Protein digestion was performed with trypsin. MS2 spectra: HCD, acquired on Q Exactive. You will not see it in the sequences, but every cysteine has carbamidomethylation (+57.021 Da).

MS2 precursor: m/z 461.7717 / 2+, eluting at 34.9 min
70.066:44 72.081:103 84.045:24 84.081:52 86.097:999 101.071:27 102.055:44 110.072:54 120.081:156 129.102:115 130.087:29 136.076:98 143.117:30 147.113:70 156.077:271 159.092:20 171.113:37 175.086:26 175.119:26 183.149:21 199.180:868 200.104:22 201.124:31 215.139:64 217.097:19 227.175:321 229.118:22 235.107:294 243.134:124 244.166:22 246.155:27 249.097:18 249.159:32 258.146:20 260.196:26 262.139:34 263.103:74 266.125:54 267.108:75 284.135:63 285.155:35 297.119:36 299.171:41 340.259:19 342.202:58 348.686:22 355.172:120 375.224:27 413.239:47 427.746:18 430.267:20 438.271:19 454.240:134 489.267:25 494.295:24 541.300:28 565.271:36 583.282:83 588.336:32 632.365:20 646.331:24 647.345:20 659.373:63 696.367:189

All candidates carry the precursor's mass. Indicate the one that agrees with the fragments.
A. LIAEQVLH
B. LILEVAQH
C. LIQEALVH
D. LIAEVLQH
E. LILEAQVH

B
Matches (b and y ions) = 4 for A, 9 for B, 4 for C, 5 for D and 7 for E.

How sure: 0.99
Marked peaks:
imm(V) 72.081
imm(E-H2O) 84.045
imm(L/I) 86.097
imm(Q) 101.071
imm(E) 102.055
imm(H) 110.072
int(VA-CO) 143.117
y1 156.077
int(VA) 171.113
a2 199.180
int(AQ) 200.104
int(EV-CO) 201.124
int(LE-CO) 215.139
b2 227.175
int(EV) 229.118
int(LE) 243.134
y2-H2O 266.125
y2-NH3 267.108
y2 284.135
int(VAQ) 299.171
b3 340.259
int(LEV) 342.202
y6++ 348.686
y3 355.172
int(LEVA) 413.239
y4 454.240
y5-H2O 565.271
y5 583.282
y6 696.367